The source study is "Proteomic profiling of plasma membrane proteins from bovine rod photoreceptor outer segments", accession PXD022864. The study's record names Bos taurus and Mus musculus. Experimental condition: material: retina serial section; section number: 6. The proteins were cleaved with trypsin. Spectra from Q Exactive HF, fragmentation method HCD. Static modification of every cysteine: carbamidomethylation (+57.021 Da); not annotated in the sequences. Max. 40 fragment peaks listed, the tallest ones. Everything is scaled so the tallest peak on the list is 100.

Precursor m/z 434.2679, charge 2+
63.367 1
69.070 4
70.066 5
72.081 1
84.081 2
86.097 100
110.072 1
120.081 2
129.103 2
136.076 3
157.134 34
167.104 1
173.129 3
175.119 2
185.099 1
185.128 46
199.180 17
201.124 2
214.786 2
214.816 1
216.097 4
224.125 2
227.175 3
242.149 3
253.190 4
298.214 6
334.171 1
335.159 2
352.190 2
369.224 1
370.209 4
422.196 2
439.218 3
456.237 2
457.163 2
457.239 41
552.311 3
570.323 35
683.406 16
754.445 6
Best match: IAIISQGR[Label:13C(6)15N(4)]
Posterior probability: 0.99
Not ruled out: none
Modified residues: a heavy SILAC label on R8
Precursor mass error: -0.1 ppm
Backbone bonds with an ion: 7 of 7
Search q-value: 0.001
Precursor neutral mass: 866.521 Da
Fragment annotation: {"Imm-L/I": 86.097, "a2": 157.134, "internal IS-CO": 173.129, "b2": 185.128, "internal II-CO": 199.180, "internal IS": 201.124, "internal SQ": 216.097, "internal II": 227.175, "y2": 242.149, "b3": 298.214, "y3": 370.209, "y4": 457.239, "y5-H2O": 552.311, "y5": 570.323, "b7": 683.406, "y7": 754.445}